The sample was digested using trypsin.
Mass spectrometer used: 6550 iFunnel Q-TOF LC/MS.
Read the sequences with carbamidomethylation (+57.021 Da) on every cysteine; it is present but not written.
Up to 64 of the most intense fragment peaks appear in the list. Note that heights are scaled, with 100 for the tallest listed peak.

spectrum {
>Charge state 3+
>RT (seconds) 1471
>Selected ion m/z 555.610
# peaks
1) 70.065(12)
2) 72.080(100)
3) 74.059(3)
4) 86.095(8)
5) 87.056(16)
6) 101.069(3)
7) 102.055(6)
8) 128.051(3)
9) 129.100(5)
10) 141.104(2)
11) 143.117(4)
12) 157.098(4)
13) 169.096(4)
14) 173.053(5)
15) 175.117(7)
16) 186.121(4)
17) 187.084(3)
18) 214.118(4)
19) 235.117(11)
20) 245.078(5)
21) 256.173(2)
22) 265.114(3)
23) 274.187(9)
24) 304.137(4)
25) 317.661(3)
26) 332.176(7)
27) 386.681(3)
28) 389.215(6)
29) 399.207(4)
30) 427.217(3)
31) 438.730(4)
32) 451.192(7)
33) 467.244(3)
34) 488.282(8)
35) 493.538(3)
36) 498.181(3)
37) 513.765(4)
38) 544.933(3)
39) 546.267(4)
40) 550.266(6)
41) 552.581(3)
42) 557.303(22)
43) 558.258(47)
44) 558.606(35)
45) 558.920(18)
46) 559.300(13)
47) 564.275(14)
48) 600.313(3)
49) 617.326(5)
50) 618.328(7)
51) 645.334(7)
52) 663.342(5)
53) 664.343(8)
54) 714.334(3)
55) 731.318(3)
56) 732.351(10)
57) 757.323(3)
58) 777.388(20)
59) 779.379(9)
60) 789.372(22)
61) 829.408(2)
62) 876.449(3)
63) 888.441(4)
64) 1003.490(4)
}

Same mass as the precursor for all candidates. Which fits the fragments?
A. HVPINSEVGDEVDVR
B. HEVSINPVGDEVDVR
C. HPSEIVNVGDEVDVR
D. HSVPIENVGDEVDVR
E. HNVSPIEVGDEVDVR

Chosen: C (HPSEIVNVGDEVDVR). Matching the b and y ions to the spectrum gives 12 for A, 13 for B, 17 for C, 14 for D and 12 for E.

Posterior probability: 99%
Identified fragments:
- 175.117: y1
- 274.187: y2
- 389.215: y3
- 488.282: y4
- 617.326: y5
- 732.351: y6
- 789.372: y7
- 888.441: y8
- 235.117: b2
- 451.192: b4
- 564.275: b5
- 663.342: b6
- 332.176: b6^2
- 777.388: b7
- 876.449: b8
- 438.730: b8^2
- 467.244: b9^2
- 714.334: y6-H2O
- 386.681: y7-NH3^2
- 304.137: b3-H2O
- 546.267: b5-H2O
- 645.334: b6-H2O
- 129.100: int(VG-CO)
- 157.098: int(VG)
- 214.118: int(VN)
- 245.078: int(DE)
- 427.217: int(PSEI)
- 70.065: immonium P
- 72.080: immonium V
- 86.095: immonium L/I
- 87.056: immonium N
- 102.055: immonium E